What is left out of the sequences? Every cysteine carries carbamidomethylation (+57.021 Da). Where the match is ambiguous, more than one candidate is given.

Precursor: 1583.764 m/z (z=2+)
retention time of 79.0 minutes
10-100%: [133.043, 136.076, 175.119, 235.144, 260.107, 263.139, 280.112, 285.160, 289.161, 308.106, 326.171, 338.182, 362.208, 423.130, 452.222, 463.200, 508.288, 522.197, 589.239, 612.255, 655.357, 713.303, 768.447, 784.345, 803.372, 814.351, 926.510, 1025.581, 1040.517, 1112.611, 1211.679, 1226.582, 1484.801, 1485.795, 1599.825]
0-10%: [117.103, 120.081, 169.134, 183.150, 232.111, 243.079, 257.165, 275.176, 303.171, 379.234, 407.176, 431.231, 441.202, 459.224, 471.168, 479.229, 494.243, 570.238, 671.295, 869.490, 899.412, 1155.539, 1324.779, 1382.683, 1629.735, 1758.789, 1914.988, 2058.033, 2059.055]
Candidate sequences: {"YVVCFDPLDGSSNIDCLVSVGTIFGIYR": "99%"}
Elemental formula: C142H216N34O44S2
Monoisotopic mass: 3165.5151 Da
Explained intensity: 65%
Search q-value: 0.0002
Protein: Fructose-1,6-bisphosphatase 1 (FBP1, P09467)
Organism: Homo sapiens
Neutral mass: 3165.513 Da
Order taken from the database: Y1-V2, C4-D9, G10-I14, C16-L17, G25-I26
Assignments:
120.081	imm F
133.043	imm C(cam)
136.076	imm Y
175.119	y1
232.111	internal-VC-CO
235.144	a2
260.107	internal-VC
263.139	b2
280.112	internal-CF-CO
308.106	internal-CF
326.171	internal-DPL
338.182	y2
362.208	b3
407.176	internal-VCF
423.130	internal-CFD
441.202	internal-DPLD
508.288	y4
655.357	y5
768.447	y6
869.490	y7
926.510	y8
1025.581	y9
1112.611	y10
1211.679	y11
1484.801	y13
1485.795	y13 M+1
1599.825	y14
2058.033	y19

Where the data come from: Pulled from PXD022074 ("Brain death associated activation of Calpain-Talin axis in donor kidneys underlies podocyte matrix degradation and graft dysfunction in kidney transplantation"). The biological material was derived from Homo sapiens. Recorded for this sample: run type: fraction series; material: kidney cortex biopsy, pooled; fraction: gel slice 16. Protease: trypsin. Measurements were performed with Q Exactive HF as the instrument.